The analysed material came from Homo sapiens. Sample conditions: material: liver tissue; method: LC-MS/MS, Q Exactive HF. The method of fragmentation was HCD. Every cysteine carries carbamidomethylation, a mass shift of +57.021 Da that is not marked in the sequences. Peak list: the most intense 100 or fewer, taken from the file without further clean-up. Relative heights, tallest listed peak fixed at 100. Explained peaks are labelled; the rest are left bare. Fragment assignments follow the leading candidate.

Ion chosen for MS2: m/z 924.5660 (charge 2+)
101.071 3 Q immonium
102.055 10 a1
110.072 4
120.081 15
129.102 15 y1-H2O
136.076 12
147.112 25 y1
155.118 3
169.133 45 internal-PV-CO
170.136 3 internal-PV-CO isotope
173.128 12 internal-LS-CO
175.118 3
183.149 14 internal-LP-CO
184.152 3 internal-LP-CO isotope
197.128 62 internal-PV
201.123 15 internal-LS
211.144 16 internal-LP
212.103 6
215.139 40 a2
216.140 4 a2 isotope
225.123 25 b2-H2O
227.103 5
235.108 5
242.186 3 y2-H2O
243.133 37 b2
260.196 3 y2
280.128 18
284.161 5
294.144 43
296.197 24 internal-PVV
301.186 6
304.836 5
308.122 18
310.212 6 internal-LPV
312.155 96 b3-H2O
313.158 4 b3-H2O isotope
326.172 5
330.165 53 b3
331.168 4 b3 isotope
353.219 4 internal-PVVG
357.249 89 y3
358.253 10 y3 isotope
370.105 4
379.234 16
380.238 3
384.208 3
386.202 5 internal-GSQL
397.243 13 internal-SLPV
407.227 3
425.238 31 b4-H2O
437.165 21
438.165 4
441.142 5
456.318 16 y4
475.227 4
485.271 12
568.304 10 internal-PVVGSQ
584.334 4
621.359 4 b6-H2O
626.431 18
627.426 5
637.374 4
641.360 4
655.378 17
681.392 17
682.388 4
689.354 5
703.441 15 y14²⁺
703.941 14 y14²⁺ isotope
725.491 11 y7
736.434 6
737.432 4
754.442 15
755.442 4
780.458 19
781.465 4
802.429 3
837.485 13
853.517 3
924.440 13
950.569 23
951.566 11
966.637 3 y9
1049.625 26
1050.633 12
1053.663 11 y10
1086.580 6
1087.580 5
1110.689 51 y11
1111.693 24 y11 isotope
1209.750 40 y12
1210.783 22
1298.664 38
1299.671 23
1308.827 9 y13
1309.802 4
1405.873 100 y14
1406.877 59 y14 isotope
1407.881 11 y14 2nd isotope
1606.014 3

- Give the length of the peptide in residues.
  18 residues.

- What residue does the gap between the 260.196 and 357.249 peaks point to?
  The spacing of 97.053 matches proline (P), whose residue mass is 97.053.

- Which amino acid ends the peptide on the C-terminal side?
  Lysine (K).

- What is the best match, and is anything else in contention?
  {"ELSLPVVGSQLVGLVPLK": "99%"}

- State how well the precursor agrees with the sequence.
  Theoretical m/z 924.5639; mass error +2.3 ppm.

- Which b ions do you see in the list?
  b2 and b3.

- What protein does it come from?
  Formimidoyltransferase-cyclodeaminase (FTCD, O95954), residues 259 to 276.

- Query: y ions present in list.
  y1, y2, y3, y4, y7, y9, y10, y11, y12, y13 and y14.